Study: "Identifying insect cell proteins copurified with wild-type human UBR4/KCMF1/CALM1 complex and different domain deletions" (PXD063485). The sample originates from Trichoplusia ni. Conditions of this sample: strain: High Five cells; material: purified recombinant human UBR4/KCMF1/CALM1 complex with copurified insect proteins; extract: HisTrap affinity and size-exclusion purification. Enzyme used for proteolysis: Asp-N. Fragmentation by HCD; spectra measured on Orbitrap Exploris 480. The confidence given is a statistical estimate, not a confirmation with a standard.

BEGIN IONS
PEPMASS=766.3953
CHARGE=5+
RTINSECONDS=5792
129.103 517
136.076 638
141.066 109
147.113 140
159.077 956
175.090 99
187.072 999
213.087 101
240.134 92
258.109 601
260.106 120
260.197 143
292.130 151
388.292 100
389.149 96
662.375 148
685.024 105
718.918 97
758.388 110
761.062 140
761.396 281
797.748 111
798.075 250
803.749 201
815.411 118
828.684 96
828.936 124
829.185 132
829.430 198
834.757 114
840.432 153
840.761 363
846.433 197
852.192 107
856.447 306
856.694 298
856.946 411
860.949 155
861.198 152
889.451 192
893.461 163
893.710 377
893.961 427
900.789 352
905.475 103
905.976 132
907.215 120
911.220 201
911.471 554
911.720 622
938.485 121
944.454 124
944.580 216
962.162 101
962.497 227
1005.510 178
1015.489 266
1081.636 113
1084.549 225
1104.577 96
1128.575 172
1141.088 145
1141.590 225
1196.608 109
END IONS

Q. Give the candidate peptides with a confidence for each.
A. DAAMQGKLEALYQQLDDKDEEINQHSQLVEKLK
Match probability: 90%

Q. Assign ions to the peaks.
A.
| m/z | ion |
|---|---|
| 187.07 | b2 |
| 159.08 | a2 |
| 136.08 | imm Y |
| 258.11 | b3 |
| 129.10 | y1-18 |
| 900.79 | y22^3+ |
| 761.40 | y19^3+ isotope |
| 1015.49 | b10 |
| 962.50 | y24^3+ isotope |
| 1141.59 | y19^2+ isotope |
| 1084.55 | y18^2+ |
| 944.58 | y8 |
| 803.75 | y20^3+ |
| 846.43 | y21^3+ |
| 1128.58 | b11 |
| 292.13 | int YQ |
| 662.38 | y11^2+ |
| 1141.09 | y19^2+ |
| 260.20 | y2 |
| 147.11 | y1 |
| 761.06 | y19^3+ |
| 905.98 | y15^2+ isotope |
| 944.45 | b9 |
| 938.49 | y23^3+ |
| 260.11 | int MQ |
| 815.41 | b8 |
| 1081.64 | y9 |
| 1196.61 | y20-17^2+ |
| 685.02 | y17^3+ |
| 905.48 | y15^2+ |
| 962.16 | y24^3+ |
| 388.29 | y3 |
| 718.92 | y12^2+ |
| 389.15 | b4 |
| 1104.58 | y28^3+ |

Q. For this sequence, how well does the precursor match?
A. A theoretical m/z of 766.3882 puts the error at +9.2 ppm.

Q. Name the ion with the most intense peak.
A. m/z 187.072 is assigned as b2, that is, the first 2 residues (DA), charge 1+.

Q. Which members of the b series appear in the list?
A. b2, b3, b4, b8, b9, b10 and b11.

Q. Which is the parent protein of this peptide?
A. Kinesin-like protein (LOC113504608, A0A7E5WR31), residues 422 to 454.